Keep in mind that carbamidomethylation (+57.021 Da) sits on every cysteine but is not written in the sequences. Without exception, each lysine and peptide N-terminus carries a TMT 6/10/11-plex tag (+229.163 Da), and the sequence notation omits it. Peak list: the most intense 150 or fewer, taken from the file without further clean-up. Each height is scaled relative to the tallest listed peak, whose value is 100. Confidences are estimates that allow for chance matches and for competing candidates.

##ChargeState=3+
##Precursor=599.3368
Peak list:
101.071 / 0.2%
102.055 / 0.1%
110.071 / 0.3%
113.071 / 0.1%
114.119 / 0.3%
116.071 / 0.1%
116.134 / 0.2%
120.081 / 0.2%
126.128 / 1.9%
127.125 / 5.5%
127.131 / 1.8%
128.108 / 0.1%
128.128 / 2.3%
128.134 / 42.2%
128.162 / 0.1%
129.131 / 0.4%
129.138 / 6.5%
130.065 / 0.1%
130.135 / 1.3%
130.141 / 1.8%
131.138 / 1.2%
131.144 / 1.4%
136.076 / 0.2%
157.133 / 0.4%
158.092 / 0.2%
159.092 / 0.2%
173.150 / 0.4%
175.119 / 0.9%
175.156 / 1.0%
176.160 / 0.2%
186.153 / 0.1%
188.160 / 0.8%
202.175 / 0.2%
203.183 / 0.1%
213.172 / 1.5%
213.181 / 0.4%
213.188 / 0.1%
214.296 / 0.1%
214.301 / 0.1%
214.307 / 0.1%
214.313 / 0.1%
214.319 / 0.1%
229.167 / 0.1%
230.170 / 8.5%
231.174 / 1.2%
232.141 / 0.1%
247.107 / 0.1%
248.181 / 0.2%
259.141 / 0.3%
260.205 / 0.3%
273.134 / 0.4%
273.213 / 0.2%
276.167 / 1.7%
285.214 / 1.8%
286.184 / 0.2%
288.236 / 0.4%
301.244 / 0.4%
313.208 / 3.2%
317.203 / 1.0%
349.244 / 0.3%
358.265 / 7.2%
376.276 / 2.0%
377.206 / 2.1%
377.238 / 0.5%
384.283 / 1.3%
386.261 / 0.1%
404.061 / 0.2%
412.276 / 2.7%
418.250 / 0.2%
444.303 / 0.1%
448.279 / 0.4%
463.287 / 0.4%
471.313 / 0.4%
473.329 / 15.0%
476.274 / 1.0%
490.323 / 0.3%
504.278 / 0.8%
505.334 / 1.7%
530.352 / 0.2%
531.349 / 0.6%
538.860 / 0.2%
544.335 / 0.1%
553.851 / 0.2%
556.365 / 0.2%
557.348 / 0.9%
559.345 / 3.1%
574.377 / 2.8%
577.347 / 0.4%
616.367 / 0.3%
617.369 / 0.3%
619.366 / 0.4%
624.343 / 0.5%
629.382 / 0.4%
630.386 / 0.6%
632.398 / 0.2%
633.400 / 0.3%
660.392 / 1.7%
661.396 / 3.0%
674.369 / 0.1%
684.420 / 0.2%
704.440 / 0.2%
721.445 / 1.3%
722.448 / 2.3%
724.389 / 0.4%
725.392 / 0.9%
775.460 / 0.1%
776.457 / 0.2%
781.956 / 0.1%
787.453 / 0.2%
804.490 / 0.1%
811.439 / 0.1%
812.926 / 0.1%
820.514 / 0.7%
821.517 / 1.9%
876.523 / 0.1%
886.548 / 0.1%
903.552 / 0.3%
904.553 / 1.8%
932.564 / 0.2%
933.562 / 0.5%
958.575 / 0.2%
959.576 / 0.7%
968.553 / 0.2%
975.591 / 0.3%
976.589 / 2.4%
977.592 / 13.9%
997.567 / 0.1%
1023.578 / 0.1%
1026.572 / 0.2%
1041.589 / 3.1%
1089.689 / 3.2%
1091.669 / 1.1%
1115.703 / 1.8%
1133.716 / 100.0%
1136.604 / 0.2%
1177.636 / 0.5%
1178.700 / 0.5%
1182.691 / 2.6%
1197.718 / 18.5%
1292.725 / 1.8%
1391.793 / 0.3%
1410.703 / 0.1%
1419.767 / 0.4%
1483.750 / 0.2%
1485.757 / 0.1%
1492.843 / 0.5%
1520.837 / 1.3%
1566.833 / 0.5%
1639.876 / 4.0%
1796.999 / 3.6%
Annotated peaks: 175.119 = y1 | 276.167 = y2 | 504.278 = y4 | 1177.636 = y9 | 1419.767 = y11 | 377.238 = b1 | 490.323 = b2 | 619.366 = b3 | 1292.725 = b8 | 1391.793 = b9 | 1520.837 = b10 | 811.439 = b11(2+) | 158.092 = y1-NH3 | 259.141 = y2-NH3 | 349.244 = a1 | 1492.843 = a10 | 102.055 = imm E | 120.081 = imm F | 230.170 = tag ion | 126.128 = reporter | 127.125 = reporter | 127.131 = reporter | 128.128 = reporter | 128.134 = reporter | 129.131 = reporter | 129.138 = reporter | 130.135 = reporter | 130.141 = reporter | 131.138 = reporter | 131.144 = reporter | 231.174 = tag ion+i
What it could be:
1. FLESGGKDVETR [60%]
Precursor neutral mass: 1794.989 Da

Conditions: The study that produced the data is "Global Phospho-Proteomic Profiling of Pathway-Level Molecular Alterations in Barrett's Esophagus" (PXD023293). Sample origin: Homo sapiens. Experimental condition: material: esophageal biopsy; multiplexed: Barrett's esophagus, paired adjacent normal and non-Barrett's control biopsies. Proteins were subjected to digestion with trypsin. The instrument used was Q Exactive HF-X. Fragments with a clear isotope pattern were recalculated as singly charged ions.